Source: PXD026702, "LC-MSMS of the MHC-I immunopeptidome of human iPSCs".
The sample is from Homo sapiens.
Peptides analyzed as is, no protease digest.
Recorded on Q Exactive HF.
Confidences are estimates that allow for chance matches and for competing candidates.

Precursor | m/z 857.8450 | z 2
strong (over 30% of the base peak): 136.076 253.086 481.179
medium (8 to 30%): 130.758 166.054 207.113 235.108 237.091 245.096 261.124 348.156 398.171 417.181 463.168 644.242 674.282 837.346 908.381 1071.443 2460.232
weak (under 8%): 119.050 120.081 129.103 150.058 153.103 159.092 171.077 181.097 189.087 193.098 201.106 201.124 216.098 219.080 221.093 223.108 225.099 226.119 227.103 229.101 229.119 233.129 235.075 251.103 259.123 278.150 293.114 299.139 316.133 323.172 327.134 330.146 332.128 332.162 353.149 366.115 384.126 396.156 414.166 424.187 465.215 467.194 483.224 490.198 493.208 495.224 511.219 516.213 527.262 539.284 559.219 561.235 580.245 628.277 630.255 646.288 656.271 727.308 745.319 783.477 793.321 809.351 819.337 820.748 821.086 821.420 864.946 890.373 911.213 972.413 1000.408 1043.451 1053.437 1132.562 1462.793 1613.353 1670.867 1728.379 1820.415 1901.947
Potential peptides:
1. YAYPYSYYYPMSM[+15.9949], likely, 80%
2. YAYPYSYYYPM[+15.9949]SM, long shot, 15%
These differ only in where the modification sits.
Peak assignments (best match): 166.054 = y1, 253.086 = y2, 384.126 = y3, 481.179 = y4, 644.242 = y5, 235.108 = b2, 398.171 = b3, 495.224 = b4, 745.319 = b6, 908.381 = b7, 1071.443 = b8, 189.087 = y2-CH4SO, 235.075 = y2-H2O, 366.115 = y3-H2O, 417.181 = y4-CH4SO, 463.168 = y4-H2O, 580.245 = y5-CH4SO, 727.308 = b6-H2O, 890.373 = b7-H2O, 1053.437 = b8-H2O, 207.113 = a2, 1043.451 = a8, 201.106 = int PM-CO, 219.080 = int MS, 223.108 = int YS-CO, 229.101 = int PM, 233.129 = int YP-CO, 251.103 = int YS, 261.124 = int YP, 299.139 = int YY-CO, 316.133 = int PMS, 327.134 = int YY, 330.146 = int PYS-H2O, 332.162 = int AYP, 348.156 = int PYS, 396.156 = int YSY-H2O, 414.166 = int YSY, 424.187 = int YPY, 490.198 = int YYY, 511.219 = int YPYS, 674.282 = int PYSYY, 837.346 = int PYSYYY, 136.076 = imm Y